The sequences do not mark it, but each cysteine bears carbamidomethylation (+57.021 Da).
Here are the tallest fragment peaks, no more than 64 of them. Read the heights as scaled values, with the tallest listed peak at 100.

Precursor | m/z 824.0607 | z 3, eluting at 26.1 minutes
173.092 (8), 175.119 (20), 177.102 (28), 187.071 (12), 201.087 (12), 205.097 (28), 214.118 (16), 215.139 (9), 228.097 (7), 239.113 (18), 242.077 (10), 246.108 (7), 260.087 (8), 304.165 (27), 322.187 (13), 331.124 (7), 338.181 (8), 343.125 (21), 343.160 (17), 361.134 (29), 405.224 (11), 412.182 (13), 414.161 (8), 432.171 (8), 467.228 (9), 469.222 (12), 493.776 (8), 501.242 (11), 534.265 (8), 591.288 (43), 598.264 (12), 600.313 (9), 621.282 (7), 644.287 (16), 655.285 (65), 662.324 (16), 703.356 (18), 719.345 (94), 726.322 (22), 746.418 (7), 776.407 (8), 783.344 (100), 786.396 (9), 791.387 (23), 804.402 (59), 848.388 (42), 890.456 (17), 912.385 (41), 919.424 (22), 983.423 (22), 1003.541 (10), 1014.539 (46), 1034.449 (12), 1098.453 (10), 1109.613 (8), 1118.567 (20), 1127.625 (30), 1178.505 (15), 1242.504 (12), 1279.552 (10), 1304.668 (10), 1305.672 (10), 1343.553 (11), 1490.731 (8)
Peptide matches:
  GFVYVHTPIITGSDAEGAGEM[Oxidation]FR (high)
Molecular formula: C110H164N28O35S
Protein: Asparagine--tRNA ligase (asnS, A0A1H2SL13)
Protein positions: 152-174
Organism: Tepidimicrobium xylanilyticum
Annotation: 173.092 (int. AE-CO), 175.119 (y1+), 177.102 (a2+), 187.071 (int. DA), 201.087 (int. AE), 205.097 (b2+), 215.139 (int. IT), 228.097 (int. TGS-H2O), 239.113 (int. HT), 242.077 (int. GSD-H2O), 246.108 (int. TGS), 260.087 (int. GSD), 304.165 (b3+), 322.187 (y2+), 331.124 (int. GSDA), 338.181 (int. VHT), 361.134 (int. TGSD), 405.224 (y3-CH4SO+), 467.228 (b4+), 469.222 (y3+), 501.242 (int. YVHT), 534.265 (y4-CH4SO+), 591.288 (y5-CH4SO+), 598.264 (y4+), 655.285 (y5+), 662.324 (y6-CH4SO+), 703.356 (b6+), 719.345 (y7-CH4SO+), 726.322 (y6+), 776.407 (a7+), 783.344 (y7+), 786.396 (b7-H2O+), 804.402 (b7+), 848.388 (y8-CH4SO+), 912.385 (y8+), 919.424 (y9-CH4SO+), 983.423 (y9+), 1014.539 (b9+), 1034.449 (y10-CH4SO+), 1098.453 (y10+), 1109.613 (b10-H2O+), 1127.625 (b10+), 1178.505 (y12-CH4SO+), 1242.504 (y12+), 1279.552 (y13-CH4SO+), 1343.553 (y13+)

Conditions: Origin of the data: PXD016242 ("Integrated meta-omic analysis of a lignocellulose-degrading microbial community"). Digestion was done with trypsin. The instrument in this experiment was Q Exactive; ions were fragmented by HCD.